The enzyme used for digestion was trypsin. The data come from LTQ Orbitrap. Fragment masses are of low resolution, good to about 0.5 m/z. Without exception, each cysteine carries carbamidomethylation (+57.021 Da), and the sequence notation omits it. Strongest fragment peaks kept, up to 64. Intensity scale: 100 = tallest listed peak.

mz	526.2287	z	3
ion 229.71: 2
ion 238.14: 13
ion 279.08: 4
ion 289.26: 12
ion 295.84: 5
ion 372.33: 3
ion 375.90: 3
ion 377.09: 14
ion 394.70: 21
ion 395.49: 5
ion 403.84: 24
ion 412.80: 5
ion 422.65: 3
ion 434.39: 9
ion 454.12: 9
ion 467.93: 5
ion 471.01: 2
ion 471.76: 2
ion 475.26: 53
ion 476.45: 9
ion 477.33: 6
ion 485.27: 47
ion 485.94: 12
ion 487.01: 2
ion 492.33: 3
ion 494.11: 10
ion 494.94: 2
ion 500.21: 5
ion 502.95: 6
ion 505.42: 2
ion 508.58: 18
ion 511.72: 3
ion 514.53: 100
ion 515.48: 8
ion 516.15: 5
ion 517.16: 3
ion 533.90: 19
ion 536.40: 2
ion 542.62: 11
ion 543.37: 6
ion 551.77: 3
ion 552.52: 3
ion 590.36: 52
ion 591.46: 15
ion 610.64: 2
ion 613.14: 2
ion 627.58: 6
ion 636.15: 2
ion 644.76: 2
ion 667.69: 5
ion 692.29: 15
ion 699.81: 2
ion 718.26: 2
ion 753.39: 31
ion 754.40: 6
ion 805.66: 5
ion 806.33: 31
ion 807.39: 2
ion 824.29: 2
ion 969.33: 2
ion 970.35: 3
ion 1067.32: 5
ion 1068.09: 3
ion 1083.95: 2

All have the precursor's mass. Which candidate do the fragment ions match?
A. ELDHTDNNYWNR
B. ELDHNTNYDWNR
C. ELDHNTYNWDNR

ELDHNTNYDWNR, candidate B. Series b and y, matched ions: 10 for A, 16 for B and 10 for C.

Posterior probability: 99%
Fragment annotation:
  289.26 y2
  475.26 y3
  238.14 y3++
  590.36 y4
  295.84 y4++
  753.39 y5
  377.09 y5++
  434.39 y6++
  412.80 b7++
  494.11 b8++
  551.77 b9++
  692.29 b6-H2O
  806.33 b7-H2O
  403.84 b7-H2O++
  476.45 y3 13C
  591.46 y4 13C
  754.40 y5 13C